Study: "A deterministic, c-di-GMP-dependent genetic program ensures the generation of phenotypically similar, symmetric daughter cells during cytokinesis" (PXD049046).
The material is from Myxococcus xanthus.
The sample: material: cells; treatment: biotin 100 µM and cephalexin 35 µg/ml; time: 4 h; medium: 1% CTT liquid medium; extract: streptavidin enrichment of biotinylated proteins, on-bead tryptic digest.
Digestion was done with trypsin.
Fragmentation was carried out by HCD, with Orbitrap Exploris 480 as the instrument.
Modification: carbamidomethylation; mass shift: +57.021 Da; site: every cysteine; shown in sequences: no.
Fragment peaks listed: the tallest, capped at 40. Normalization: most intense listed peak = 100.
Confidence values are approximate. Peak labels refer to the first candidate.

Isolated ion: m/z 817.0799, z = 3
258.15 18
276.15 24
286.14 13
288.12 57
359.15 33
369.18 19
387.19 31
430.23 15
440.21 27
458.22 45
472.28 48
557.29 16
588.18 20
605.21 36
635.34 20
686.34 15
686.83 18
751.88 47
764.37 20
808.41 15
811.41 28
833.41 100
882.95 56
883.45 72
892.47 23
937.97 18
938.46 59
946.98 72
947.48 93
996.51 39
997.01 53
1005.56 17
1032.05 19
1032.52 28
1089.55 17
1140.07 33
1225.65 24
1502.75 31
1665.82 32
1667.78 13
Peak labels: 258.15 (y2-H2O+), 276.15 (y2+), 286.14 (int DAV), 288.12 (int ATD), 369.18 (b4-H2O+), 387.19 (b4+), 430.23 (a5+), 440.21 (b5-H2O+), 458.22 (b5+), 472.28 (y4+), 557.29 (b6+), 635.34 (y5+), 686.34 (y11-NH3++), 751.88 (y13++), 811.41 (prec-NH3+++), 833.41 (y14++), 882.95 (y15++), 883.45 (y15++ M+1), 892.47 (y7+), 937.97 (y16-H2O++), 938.46 (y16-NH3++), 946.98 (y16++), 947.48 (b9+), 996.51 (y17++), 997.01 (y17++ M+1), 1005.56 (y8+), 1089.55 (y19++), 1140.07 (y20++), 1225.65 (y10+), 1502.75 (y13+), 1665.82 (y14+)
Proposed sequence: VATDAVQVYGGYGYIKEYPVEK
Match confidence: 99%
Elemental formula: C114H169N25O35
Theoretical neutral mass: 2448.2213 Da
Precursor error: -1.4 ppm
Matched intensity: 85%
Bond coverage: 14 of 21
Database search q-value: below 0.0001